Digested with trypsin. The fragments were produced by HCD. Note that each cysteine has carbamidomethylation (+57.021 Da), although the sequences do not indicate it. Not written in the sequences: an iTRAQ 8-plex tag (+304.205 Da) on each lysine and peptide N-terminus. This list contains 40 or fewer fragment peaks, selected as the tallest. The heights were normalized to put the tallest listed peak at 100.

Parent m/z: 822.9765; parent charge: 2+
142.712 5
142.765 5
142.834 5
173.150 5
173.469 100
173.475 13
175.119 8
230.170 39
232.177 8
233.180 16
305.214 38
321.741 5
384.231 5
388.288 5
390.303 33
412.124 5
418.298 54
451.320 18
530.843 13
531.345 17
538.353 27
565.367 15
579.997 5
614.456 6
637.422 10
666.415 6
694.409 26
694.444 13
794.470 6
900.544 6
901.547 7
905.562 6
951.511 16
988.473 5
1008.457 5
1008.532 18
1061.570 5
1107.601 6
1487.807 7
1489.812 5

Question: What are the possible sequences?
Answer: LFEQEGVSK
Certainty: firm, 99%
Next best: none in contention

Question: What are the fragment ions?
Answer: {"tag ion": 305.214, "a1": 390.303, "b1": 418.298, "y1": 451.320, "y2": 538.353, "b2": 565.367, "y3": 637.422, "a3": 666.415, "b3": 694.409, "y4": 694.444, "b5": 951.511, "b6": 1008.532, "b7": 1107.601}

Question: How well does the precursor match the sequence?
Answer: Computed m/z 822.9745, giving +2.5 ppm error.